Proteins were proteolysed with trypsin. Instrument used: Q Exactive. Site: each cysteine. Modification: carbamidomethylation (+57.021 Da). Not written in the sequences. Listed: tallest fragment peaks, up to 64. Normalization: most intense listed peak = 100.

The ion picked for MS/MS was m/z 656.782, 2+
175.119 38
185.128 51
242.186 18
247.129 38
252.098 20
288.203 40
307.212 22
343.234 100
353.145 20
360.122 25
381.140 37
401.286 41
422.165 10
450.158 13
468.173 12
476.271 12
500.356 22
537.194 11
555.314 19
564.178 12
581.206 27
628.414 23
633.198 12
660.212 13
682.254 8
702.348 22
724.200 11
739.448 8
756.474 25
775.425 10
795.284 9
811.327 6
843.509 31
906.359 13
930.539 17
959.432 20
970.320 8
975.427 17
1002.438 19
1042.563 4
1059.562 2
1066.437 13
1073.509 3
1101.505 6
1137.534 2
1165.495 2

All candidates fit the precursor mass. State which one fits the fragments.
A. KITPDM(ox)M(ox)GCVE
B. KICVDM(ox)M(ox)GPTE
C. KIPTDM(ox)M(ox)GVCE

A
The counts of b and y ions that match are 8 for A, 2 for B and 4 for C.

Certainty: confident
Peak annotations: y2 = 247.129 | y8 = 970.320 | b2 = 242.186 | b3 = 343.234 | b5 = 555.314 | b6 = 702.348 | b9 = 1066.437 | b10 = 1165.495 | b9-CH4SO = 1002.438 | b10-CH4SO = 1101.505 | internal-PDM(ox) = 360.122 | internal-PDM(ox)M(ox)G = 564.178